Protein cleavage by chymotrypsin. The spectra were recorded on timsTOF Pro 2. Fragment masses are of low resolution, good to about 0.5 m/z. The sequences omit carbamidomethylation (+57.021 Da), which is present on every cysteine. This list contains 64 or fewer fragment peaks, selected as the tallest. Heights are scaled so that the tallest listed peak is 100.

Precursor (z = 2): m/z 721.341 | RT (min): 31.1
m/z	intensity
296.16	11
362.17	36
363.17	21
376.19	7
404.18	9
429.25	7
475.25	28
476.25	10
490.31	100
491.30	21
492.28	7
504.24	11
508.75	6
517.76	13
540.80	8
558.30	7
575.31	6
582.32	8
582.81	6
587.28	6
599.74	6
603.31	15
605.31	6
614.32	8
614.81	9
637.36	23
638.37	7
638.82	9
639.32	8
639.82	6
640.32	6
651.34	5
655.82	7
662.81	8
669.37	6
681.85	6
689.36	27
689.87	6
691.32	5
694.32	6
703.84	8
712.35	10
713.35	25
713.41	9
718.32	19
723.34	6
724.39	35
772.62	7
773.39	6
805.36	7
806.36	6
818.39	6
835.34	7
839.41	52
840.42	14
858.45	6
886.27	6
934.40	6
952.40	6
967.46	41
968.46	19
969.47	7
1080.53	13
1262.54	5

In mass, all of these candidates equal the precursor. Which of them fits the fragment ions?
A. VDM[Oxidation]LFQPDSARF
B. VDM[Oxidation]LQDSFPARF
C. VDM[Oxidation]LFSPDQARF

B (VDM[Oxidation]LQDSFPARF).

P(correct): 0.99
Peak assignments: b3 362.17; y3-NH3 376.19; b4 475.25; b4 iso1 476.25; y4 490.31; y4 iso1 491.30; y9++ 540.80; a5 575.31; b5 603.31; y10++ 614.32; y5 637.36; y5 iso1 638.37; b11++ 638.82; p-H2O++ 712.35; b6 718.32; y6 724.39; b7 805.36; y7 839.41; y7 iso1 840.42; b8-H2O 934.40; b8 952.40; y8 967.46; y8 iso1 968.46; y9 1080.53